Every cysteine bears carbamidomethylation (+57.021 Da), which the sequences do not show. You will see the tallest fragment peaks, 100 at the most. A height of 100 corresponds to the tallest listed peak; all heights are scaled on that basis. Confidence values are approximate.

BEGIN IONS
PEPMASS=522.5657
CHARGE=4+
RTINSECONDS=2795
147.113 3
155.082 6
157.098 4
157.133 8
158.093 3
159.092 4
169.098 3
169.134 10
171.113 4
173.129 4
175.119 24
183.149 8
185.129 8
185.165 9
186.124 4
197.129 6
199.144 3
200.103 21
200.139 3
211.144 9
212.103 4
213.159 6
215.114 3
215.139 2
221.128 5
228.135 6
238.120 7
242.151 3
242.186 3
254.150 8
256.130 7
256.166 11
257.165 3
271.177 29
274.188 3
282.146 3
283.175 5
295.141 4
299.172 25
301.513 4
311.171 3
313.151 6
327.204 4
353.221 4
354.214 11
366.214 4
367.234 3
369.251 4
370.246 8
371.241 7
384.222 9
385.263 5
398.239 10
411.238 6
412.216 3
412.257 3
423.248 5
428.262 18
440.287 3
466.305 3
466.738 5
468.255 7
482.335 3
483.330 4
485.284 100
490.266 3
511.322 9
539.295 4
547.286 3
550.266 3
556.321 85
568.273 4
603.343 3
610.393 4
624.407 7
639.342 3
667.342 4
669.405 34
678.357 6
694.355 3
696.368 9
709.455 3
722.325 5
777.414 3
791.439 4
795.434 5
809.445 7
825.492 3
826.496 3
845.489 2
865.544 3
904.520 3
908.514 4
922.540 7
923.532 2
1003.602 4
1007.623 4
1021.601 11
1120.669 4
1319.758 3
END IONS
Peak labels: 175.119 y1+ +R, 274.188 y2+ +V, 371.241 y3+ +P, 186.124 y3++, 428.262 y4+ +G, 485.284 y5+ +G, 556.321 y6+ +A, 669.405 y7+ +I, 825.492 y9+ +GV, 200.103 b3+ +AAG, 299.172 b4+ +V, 398.239 b5+ +V, 511.322 b6+ +L, 624.407 b7+ +L, 1007.623 b11+, 1319.758 b15+, 158.093 y1-NH3+, 257.165 y2-NH3+, 354.214 y3-NH3+, 411.238 y4-NH3+, 468.255 y5-NH3+, 539.295 y6-NH3+, 271.177 a4+, 370.246 a5+, 483.330 a6+, 155.082 int. PG, 157.098 int. GV, 157.133 int. IA-CO, 169.098 int. PA, 169.134 int. PV-CO, 185.129 int. IA, 185.165 int. VL-CO, 197.129 int. PV, 199.144 int. VV, 212.103 int. GGP, 213.159 int. VL, 228.135 int. AGV, 238.120 int. PAS-H2O, 242.151 int. IAG, 242.186 int. LK, 254.150 int. GPV, 256.130 int. PAS, 256.166 int. GVV, 311.171 int. GGPV, 313.151 int. ASPG, 327.204 int. AGVV, 369.251 int. GVVL, 384.222 int. KPAS
Likeliest peptide: AAGVVLLKPASPGTGVIAGGPVR
Match probability: 0.99
Next best: nothing close
Formula: C94H163N27O26
Error: +3.6 ppm
Intensity explained: 72%
Bond coverage: 15 of 22
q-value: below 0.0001
Order taken from the database: A1-G3, K8-S11, P12-T14

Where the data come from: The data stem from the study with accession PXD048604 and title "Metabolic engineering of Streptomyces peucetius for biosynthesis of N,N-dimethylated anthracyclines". Organism(s): Streptomyces peucetius subsp. caesius. The enzyme used for digestion was trypsin. Run on Q Exactive HF, fragmented with HCD.